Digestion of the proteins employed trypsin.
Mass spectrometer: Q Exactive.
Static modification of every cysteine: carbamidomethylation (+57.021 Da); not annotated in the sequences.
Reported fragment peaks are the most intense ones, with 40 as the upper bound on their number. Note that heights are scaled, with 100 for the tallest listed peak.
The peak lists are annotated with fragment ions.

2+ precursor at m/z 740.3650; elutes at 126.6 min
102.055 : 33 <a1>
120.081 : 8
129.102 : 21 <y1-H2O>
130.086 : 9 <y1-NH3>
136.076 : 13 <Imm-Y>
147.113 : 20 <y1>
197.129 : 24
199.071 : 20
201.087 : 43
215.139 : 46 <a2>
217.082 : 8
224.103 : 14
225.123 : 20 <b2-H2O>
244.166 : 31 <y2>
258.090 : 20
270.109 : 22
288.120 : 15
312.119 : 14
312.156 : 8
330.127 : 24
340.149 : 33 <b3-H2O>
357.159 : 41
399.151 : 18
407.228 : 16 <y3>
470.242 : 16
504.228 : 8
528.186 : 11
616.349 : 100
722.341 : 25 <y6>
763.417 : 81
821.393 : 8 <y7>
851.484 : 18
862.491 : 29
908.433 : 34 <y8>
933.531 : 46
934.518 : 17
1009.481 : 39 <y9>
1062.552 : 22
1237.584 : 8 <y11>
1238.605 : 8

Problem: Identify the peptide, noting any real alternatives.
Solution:
1. ELDLTSVAEDYPK, confident

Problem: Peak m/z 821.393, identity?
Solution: Ion: y7. m/z: 821.393. Corresponds to the last 7 residues (VAEDYPK), charge 1+.